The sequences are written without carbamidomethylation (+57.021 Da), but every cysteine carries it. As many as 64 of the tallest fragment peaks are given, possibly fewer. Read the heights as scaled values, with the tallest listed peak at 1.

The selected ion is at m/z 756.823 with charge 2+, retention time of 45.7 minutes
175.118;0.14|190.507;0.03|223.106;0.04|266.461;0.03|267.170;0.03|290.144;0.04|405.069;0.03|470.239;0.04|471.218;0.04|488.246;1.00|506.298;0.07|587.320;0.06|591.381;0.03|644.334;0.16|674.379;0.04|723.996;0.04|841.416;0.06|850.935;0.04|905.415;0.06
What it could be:
- YSDNQNM(ox)GVPTDR	99%
Source protein: Flagellar biosynthesis protein FlgH (B9G79_15705, A0A1Z3NBR5) | Measured neutral mass: 1511.631 Da | Order taken from the database: Y1-Q5, N6-M7, P10-T11
Peak labels:
175.118  y1
290.144  y2
488.246  y4
587.320  y5
644.334  y6
905.415  y8
470.239  y4-H2O
471.218  y4-NH3
841.416  y8-CH4SO
223.106  a2

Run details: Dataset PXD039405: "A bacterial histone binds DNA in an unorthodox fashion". Recorded for this sample: organism: Bdellovibrio bacteriovorus; material: cells; extract: whole cell extract; method: Q Exactive, HCD, 120 min gradient. The protein sample was treated with trypsin for digestion. The technique used to fragment the peptides was HCD.